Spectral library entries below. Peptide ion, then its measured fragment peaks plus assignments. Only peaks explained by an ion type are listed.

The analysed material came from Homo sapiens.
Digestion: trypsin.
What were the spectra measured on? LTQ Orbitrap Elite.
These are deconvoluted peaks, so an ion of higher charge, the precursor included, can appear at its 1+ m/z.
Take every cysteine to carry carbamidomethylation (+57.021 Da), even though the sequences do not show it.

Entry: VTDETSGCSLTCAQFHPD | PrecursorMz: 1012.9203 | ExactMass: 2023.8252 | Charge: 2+
m/e,abundance %,Ion
231.099,38,y(2)
245.078,22,DE internal
285.138,19,FH internal
316.152,18,b(3)
346.125,38,TDE internal
368.156,26,y(3)
445.193,29,b(4)
528.232,19,b(5)-H2O
643.290,30,y(5)
714.322,29,y(6)
874.352,71,y(7)
975.412,70,y(8)
1004.425,22,precursor-NH3^2+
1088.500,62,y(9)
1175.514,61,y(10)
1392.572,100,y(12)
1479.618,35,y(13)
1580.642,32,y(14)
Confidence in the match: secure, 99%

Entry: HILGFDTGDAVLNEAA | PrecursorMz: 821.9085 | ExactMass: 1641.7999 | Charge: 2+
m/e,abundance %,Ion
110.071,5,Imm-H
120.081,5,Imm-F
161.092,4,y(2)
216.098,5,NE-CO internal
223.155,9,a(2)
226.082,10,NE-H2O internal
228.134,16,LN internal
244.093,28,NE internal
251.150,13,b(2)
272.124,5,y(3)-H2O
290.134,4,y(3)
315.130,12,NEA internal
327.204,3,VLN internal
346.223,3,b(3)-H2O
357.177,15,LNE internal
364.233,4,b(3)
404.177,4,y(4)
428.212,5,LNEA internal
517.260,3,y(5)
568.326,5,b(5)
683.353,9,b(6)
784.408,4,b(7)
956.450,26,b(9)
1009.481,4,b(10)-H2O
1027.484,78,b(10)
1098.551,6,a(11)
1108.543,7,b(11)-H2O
1126.553,100,b(11)
1239.635,44,b(12)
1353.678,4,b(13)
1464.704,4,b(14)-H2O
1482.721,51,b(14)
Confidence in the match: secure, 99%

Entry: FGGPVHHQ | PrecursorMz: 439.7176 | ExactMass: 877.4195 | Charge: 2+
m/e,abundance %,Ion
110.071,10,Imm-H
120.081,100,Imm-F
130.050,7,y(1)-NH3
147.077,13,y(1)
177.102,11,a(2)
205.097,15,b(2)
262.119,4,b(3)
284.135,15,y(2)
421.193,17,y(3)
430.714,4,precursor-H2O^2+
520.266,7,y(4)
617.314,15,y(5)
674.337,42,y(6)
731.358,69,y(7)
Confidence in the match: secure, 99%

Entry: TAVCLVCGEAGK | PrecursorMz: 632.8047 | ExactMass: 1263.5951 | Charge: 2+
m/e,abundance %,Ion
129.102,23,y(1)-H2O
133.043,10,Imm-C(cam)
145.097,46,a(2)
173.092,75,b(2)
260.105,23,VC internal
272.160,18,b(3)
373.189,9,VCL internal
461.232,17,y(5)
621.266,33,y(6)
623.798,12,precursor-H2O^2+
720.328,74,y(7)
804.376,9,b(7)
833.420,71,y(8)
993.446,100,y(9)
1092.523,26,y(10)
Confidence in the match: secure, 99%